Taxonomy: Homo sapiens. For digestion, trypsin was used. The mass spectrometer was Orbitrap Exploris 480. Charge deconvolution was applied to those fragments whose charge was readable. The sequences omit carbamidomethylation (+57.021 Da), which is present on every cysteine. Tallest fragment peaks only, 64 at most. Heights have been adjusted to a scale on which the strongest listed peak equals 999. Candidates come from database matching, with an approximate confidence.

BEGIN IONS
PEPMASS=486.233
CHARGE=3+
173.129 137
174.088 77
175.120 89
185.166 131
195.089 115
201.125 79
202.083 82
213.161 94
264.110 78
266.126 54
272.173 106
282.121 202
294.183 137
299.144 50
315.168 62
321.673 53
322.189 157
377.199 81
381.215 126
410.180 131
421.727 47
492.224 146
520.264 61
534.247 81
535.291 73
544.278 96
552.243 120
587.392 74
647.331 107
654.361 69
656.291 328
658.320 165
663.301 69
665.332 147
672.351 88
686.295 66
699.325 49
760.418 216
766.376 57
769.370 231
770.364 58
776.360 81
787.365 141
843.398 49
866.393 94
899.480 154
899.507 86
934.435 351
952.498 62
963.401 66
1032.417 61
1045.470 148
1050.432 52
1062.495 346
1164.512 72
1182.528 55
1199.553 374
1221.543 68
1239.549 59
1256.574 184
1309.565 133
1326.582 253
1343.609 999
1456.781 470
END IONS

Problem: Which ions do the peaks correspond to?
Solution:
- a2+, 173.129
- internal-GH, 195.089
- b2+, 201.125
- internal-SGH-H2O, 264.110
- internal-HQ, 266.126
- internal-SGH, 282.121
- y2+, 294.183
- b4-H2O+, 377.199
- y3+, 381.215
- internal-SGHQ, 410.180
- y4+, 544.278
- y5+, 658.320
- y11-H2O++, 663.301
- y6+, 787.365
- y7+, 934.435
- y8-NH3+, 1045.470
- y8+, 1062.495
- y9-NH3+, 1182.528
- y9+, 1199.553
- y10-NH3+, 1239.549
- y10+, 1256.574
- y11-NH3+, 1326.582
- y11+, 1343.609

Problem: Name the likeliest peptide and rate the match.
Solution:
1. LSGHQFENYSFK 99%